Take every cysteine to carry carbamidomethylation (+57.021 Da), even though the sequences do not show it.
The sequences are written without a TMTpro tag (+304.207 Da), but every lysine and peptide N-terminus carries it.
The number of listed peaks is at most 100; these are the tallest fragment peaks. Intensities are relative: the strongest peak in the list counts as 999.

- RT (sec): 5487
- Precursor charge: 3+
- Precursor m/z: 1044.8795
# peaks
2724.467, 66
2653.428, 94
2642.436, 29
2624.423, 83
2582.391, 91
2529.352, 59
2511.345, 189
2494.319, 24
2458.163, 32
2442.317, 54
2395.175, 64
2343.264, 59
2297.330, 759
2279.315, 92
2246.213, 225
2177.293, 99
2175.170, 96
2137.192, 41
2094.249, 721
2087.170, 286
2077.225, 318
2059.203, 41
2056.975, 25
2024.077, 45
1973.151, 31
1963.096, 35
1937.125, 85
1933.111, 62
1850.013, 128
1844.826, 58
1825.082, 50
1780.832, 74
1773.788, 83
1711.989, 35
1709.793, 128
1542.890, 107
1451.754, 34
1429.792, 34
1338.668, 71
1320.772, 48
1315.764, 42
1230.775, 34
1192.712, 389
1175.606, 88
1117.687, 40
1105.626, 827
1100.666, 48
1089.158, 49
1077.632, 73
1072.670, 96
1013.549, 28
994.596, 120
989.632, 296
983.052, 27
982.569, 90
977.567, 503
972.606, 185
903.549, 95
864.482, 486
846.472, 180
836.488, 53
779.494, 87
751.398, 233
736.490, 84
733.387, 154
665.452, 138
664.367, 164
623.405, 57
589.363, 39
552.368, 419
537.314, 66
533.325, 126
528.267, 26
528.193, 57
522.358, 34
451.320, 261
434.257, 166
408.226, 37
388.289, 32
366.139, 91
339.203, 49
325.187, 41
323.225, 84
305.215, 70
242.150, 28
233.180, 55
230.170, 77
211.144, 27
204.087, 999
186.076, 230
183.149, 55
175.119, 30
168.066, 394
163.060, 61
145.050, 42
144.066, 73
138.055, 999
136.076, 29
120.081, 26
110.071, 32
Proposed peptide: EVMSLLQPLNITK plus an N-glycan near 1038 Da; its composition is open
Confidence: 90%
Peak labels: 138.06: HexNAc fragment oxonium | 204.09: HexNAc oxonium | 1105.63: b7 | 2297.33: Y1 | 2094.25: Y0 | 977.57: b6 | 864.48: b5 | 552.37: y2 | 168.07: HexNAc-2H2O oxonium | 989.63: y6 | 451.32: y1 | 751.40: b4 | 186.08: HexNAc-H2O oxonium | 972.61: y6-17 | 846.47: b5-18 | 434.26: b1 | 664.37: b3 | 733.39: b4-18 | 665.45: y3 | 533.33: b2 | 1542.89: b11 | 366.14: HexHexNAc oxonium | 779.49: y4 | 1077.63: a7 | 144.07: HexNAc fragment oxonium | 305.22: cleaved tag | 528.19: Hex2HexNAc oxonium | 183.15: int(PL-28) | 836.49: a5 | 339.20: int(LQP) | 1100.67: y7-17 | 1315.76: b9 | 325.19: int(PLN) | 1117.69: y7 | 1230.78: y8 | 242.15: int(LQ) | 211.14: int(PL)

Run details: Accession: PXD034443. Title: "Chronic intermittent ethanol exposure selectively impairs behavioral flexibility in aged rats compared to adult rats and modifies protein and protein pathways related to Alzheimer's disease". The sample was prepared from Rattus norvegicus. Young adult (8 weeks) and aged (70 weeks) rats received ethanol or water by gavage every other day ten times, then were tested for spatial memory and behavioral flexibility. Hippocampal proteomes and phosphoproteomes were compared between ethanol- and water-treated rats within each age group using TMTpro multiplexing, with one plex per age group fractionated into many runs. Sample details: material: hippocampus; time: aged (70 weeks old at start); tmt mix: ethanol gavage and water gavage rats; fraction: 5. The digest was prepared with trypsin. Instrument used: Q Exactive HF.